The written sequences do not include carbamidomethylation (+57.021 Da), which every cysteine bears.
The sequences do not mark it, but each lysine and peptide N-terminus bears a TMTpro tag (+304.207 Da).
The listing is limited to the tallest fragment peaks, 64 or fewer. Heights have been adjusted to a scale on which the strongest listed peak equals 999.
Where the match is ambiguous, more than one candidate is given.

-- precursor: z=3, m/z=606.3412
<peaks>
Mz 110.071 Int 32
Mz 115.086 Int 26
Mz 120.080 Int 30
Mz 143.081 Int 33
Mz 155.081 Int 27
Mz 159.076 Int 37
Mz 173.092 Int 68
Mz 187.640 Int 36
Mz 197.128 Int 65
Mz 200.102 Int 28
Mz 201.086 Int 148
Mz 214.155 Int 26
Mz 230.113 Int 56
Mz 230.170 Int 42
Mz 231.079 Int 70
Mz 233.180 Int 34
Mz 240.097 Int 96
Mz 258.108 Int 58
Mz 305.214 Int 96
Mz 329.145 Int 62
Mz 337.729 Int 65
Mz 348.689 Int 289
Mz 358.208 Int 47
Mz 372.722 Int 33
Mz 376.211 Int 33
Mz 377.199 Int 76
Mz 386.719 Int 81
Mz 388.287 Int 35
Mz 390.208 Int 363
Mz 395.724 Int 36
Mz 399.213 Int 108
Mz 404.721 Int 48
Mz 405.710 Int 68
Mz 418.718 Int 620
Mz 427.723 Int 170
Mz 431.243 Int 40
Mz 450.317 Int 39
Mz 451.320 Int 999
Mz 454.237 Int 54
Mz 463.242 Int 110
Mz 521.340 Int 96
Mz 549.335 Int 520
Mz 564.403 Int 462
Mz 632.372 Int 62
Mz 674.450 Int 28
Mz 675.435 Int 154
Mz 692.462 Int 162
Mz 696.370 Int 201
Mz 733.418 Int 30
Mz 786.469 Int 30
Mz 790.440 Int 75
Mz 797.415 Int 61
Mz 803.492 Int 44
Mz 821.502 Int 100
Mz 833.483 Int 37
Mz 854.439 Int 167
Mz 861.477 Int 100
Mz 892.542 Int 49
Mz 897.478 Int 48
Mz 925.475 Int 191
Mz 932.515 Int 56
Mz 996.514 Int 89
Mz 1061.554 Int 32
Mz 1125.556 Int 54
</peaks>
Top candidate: PFM(+15.99)TGAAEQIK (prob. 99%)
PTMs: oxidation on M3; Elemental formula: C69[13C]14H135N15[15N]4O23S; Calculated mass: 1816.0050 Da; Precursor error: -1.8 ppm; Bond coverage: 9 of 10; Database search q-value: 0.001
Peaks accounted for:
internal AA-CO 115.086
immonium F 120.080
internal AA 143.081
internal TG 159.076
internal AE-CO 173.092
internal GAA 200.102
internal AE 201.086
internal TGA 230.113
internal EQ-H2O 240.097
internal EQ 258.108
whole tag 305.214
internal AEQ 329.145
y(1) 451.320
a(2) 521.340
b(2) 549.335
y(2) 564.403
b(3)-CH4SO 632.372
y(3)-H2O 674.450
y(3)-NH3 675.435
y(3) 692.462
b(3) 696.370
b(4)-CH4SO 733.418
b(5)-CH4SO 790.440
b(4) 797.415
y(4)-H2O 803.492
y(4) 821.502
b(5) 854.439
b(6)-CH4SO 861.477
y(5) 892.542
a(6) 897.478
b(6) 925.475
b(7)-CH4SO 932.515
b(7) 996.514
b(8)-CH4SO 1061.554
b(8) 1125.556

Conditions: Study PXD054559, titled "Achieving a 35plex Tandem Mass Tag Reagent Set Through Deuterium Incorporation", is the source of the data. Sample species: Homo sapiens. Conditions of this sample: material: cells. Cleavage enzyme: trypsin. The data were collected using HCD fragmentation.